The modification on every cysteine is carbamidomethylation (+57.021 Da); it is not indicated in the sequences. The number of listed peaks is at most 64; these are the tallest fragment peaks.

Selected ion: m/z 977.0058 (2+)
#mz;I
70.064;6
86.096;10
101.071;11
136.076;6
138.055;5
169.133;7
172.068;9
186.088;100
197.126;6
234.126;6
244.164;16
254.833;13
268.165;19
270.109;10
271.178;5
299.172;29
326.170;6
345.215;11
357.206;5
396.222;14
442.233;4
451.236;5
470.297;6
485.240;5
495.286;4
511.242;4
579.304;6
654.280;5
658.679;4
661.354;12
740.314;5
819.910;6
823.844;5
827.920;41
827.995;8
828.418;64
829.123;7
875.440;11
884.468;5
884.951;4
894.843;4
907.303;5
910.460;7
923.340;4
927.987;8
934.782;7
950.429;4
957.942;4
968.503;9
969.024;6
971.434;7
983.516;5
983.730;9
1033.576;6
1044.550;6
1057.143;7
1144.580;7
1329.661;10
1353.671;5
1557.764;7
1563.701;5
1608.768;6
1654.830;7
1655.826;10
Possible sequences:
* ANIPVEGQTTYTVSFTPK: 99%
Modifications: none
Elemental formula: C88H137N21O29
Calculated mass: 1951.9891 Da
Mass error: +4.1 ppm
Explained intensity: 66%
Cleavages seen: 10 of 17
Species: Equus caballus
Stretches of unproven order: A1-N2, G7-Q8, T10-V13, S14-F15, P17-K18
Fragment assignments: 244.164 [y2] | 345.215 [y3] | 579.304 [y5] | 1144.580 [y10] | 1329.661 [y12] | 1557.764 [y14] | 1654.830 [y15] | 827.920 [y15^2] | 884.468 [y16^2] | 186.088 [b2] | 299.172 [b3] | 396.222 [b4] | 495.286 [b5] | 910.460 [b9] | 1608.768 [b15] | 661.354 [y6-NH3] | 875.440 [y16-H2O^2] | 271.178 [a3] | 968.503 [p-NH3^2] | 169.133 [int PV-CO] | 197.126 [int PV] | 326.170 [int PVE] | 70.064 [P immonium] | 86.096 [L/I immonium] | 101.071 [Q immonium] | 136.076 [Y immonium] | 828.418 [y15^2 13C] | 1655.826 [y15 13C]

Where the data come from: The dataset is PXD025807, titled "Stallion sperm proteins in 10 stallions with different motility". The sample comes from Equus caballus. Experimental condition: material: spermatozoa; method: reversed-phase UHPLC, positive ESI, Q-TOF, auto MS/MS, label-free. The digest was prepared with trypsin. How were the ions fragmented? By CID.